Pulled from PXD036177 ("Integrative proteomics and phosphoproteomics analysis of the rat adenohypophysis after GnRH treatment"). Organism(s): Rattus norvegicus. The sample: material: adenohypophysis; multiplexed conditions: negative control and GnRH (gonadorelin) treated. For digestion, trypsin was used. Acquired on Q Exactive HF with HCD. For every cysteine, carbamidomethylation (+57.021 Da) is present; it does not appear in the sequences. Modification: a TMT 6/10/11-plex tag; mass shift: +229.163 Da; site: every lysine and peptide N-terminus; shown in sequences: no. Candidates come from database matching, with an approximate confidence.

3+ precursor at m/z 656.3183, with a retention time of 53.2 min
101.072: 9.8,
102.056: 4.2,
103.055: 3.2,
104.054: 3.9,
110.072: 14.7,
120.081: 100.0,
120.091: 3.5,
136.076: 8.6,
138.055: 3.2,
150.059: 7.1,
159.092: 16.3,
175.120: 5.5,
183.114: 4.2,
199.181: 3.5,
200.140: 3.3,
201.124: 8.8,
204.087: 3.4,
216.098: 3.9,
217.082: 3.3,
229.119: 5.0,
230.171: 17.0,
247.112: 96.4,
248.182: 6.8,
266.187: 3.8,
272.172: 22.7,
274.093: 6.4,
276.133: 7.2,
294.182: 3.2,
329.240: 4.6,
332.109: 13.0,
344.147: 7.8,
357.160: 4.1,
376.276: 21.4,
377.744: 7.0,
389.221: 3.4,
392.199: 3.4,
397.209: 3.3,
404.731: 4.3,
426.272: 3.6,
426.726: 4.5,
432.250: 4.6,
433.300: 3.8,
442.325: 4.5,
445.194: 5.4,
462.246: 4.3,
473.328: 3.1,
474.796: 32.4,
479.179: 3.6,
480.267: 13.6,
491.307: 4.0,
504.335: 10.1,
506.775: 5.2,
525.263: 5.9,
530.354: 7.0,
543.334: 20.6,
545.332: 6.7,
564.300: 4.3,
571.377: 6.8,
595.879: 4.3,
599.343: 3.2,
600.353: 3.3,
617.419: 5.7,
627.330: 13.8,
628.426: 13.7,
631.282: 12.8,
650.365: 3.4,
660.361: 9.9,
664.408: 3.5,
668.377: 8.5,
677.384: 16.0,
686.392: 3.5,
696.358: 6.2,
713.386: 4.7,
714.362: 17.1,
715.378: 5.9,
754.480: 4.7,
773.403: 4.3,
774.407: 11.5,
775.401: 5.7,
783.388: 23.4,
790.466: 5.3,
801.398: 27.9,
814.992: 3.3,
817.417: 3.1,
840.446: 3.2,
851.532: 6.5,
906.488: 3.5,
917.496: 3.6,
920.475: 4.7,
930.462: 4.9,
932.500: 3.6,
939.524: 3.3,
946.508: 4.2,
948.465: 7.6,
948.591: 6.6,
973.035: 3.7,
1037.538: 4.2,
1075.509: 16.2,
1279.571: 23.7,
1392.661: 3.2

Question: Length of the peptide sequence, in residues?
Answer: Residue count: 15.

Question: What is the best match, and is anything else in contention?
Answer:
#1 SYFSSFTDDIISQPM - 99%

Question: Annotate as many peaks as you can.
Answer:
ion	m/z
y1	150.059
y2	247.112
b2	480.267
b3	627.330
b4	714.362
b5	801.398
b6	948.465
b9	1279.571
b10	1392.661
y3-H2O	357.160
b4-H2O	696.358
b5-H2O	783.388
b6-H2O	930.462
a3	599.343
a5	773.403
a6	920.475
int(TDD)	332.109
int(DDI)	344.147
int(TDDI)	445.194
int(FTDD)	479.179
imm Q	101.072
imm M	104.054
imm F	120.081
imm Y	136.076
intact tag	230.171

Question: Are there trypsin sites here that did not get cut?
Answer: No.